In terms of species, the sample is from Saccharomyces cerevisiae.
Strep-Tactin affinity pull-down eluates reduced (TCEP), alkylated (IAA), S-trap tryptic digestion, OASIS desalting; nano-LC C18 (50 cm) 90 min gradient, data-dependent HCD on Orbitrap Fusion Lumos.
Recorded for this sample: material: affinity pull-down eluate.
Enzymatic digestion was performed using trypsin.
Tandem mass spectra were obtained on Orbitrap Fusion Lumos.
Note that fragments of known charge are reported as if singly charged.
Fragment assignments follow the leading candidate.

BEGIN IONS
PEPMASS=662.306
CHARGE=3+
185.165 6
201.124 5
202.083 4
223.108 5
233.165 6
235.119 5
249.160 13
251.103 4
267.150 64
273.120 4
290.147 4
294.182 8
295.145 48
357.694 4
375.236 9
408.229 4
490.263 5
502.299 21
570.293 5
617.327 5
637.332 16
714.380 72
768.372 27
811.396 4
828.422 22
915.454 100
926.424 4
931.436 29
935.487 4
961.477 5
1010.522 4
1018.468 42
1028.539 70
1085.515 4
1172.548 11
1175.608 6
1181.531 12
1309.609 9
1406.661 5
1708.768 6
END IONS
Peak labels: 294.182: y2 +FK, 570.293: y4 +FE, 1085.515: y9, 1172.548: y10 +S, 1309.609: y11 +H, 1406.661: y12 +P, 1708.768: y15 +GMN, 249.160: a2
Possible peptides:
#1 LYGMNPHSASEIDFEFK	high, 90%
Elemental formula: C90H129N21O28S | Backbone bonds with an ion: 7 of 16 | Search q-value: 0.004 | Protein match: Acetyl-CoA carboxylase (ACC1, Q00955) | Precursor neutral mass: 1983.896 Da